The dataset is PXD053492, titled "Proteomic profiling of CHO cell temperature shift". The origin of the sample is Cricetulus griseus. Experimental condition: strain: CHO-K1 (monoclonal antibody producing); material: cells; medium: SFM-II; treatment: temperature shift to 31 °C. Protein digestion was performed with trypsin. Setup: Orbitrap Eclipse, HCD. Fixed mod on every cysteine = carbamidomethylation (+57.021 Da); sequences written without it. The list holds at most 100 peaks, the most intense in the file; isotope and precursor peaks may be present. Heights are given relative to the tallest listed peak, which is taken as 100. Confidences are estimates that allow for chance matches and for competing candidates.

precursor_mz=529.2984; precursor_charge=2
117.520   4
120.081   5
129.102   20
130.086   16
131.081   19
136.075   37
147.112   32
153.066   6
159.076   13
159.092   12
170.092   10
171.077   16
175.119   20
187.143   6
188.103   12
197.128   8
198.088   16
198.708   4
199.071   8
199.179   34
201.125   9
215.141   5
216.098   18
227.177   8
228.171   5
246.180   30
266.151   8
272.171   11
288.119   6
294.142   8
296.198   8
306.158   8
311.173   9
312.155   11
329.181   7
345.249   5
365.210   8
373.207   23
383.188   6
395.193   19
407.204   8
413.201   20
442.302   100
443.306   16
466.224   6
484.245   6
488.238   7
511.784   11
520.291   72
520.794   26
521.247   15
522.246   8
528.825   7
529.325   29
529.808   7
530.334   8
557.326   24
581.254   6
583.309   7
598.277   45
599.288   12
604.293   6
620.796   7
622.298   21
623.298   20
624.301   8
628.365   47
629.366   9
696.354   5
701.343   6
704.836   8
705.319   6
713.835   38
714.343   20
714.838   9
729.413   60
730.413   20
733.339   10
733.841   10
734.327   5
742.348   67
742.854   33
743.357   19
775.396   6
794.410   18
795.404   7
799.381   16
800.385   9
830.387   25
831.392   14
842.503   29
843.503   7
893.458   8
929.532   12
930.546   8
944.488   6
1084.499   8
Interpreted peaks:
ion	m/z
y1-H2O	129.102
y1-NH3	130.086
y1	147.112
a2	188.103
int PV	197.128
b2-H2O	198.088
b2-NH3	199.071
b2	216.098
y2-H2O	228.171
y2	246.180
int TAD	288.119
int PVV	296.198
b3-H2O	311.173
b3-NH3	312.155
b3	329.181
y3	345.249
y7²⁺	365.210
int SLTA	373.207
b4-NH3	413.201
y4	442.302
y4+i	443.306
b5-NH3	484.245
p-H2O²⁺	520.291
p-H2O²⁺+i	520.794
y5	557.326
b6-H2O	598.277
y6	628.365
y6+i	629.366
y7	729.413
y7+i	730.413
b8-H2O	794.410
y8	842.503
y8+i	843.503
y9	929.532
Candidates:
#1 QSLTADPVVK | confident
Modified residues: none
Theoretical neutral mass: 1056.5815 Da
Precursor error: +0.7 ppm
Matched intensity: 48%
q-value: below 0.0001
Neutral mass: 1056.582 Da